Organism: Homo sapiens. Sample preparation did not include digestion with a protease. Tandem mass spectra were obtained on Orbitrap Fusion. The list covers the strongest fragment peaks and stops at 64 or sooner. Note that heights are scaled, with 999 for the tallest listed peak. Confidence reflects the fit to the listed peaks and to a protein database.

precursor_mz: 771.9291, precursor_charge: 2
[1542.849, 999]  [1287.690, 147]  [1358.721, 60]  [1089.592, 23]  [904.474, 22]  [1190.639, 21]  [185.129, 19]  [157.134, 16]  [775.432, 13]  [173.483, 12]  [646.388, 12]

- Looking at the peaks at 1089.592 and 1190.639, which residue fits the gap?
  A residue mass of 101.048, that of threonine (T), matches the observed gap of 101.047.

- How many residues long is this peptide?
  Its length is 15 residues.

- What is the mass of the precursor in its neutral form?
  Subtract 1.00728 from the m/z and multiply the result by 2: 1541.844 Da.

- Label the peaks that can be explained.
  1542.85: prec+
1287.69: y12+
1358.72: y13+
1089.59: y10+
904.47: y8+
1190.64: y11+
185.13: b2+
157.13: a2+
775.43: y7+
646.39: y6+

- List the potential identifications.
  ALAPTGKEEGLSTRL [0.99]

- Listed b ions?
  b2.

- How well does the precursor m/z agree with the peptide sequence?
  Calculated m/z 771.9279 implies an error of +1.5 ppm.

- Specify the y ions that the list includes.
  y6, y7, y8, y10, y11, y12 and y13.

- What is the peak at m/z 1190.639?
  m/z 1190.639 is labelled y11+, which refers to the last 11 residues (TGKEEGLSTRL), charge 1+.